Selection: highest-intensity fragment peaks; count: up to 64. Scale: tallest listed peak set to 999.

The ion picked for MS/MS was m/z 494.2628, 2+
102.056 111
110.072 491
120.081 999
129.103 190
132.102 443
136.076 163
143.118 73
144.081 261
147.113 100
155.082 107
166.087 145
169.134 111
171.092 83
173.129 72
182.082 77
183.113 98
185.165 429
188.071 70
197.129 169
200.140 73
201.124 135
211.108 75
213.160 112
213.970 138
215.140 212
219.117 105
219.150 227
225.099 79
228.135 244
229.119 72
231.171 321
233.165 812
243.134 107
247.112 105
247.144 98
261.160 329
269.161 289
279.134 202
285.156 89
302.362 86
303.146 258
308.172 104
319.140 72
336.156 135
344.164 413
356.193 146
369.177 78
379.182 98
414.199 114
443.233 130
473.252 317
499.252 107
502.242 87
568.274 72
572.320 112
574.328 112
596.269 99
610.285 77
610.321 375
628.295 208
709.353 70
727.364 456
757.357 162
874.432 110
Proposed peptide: LNGEPVM[Oxidation]VL (99%)
Mass error: +0.4 ppm | Share of listed intensity explained: 19% | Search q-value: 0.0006 | Protein's organism: Legionella pneumophila | Precursor neutral mass: 986.511 Da
Identified fragments: immonium E (102.056), y1 (132.102), a2 (200.140), b2-NH3 (211.108), y2-H2O (213.160), b2 (228.135), y2 (231.171), b3 (285.156), b4 (414.199), y5 (574.328), b6 (610.321), b7 (757.357), y8 (874.432)

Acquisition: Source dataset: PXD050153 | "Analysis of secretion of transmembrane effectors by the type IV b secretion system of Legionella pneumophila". The material is from Legionella pneumophila. The digestion used trypsin. Measured on Q Exactive (HCD).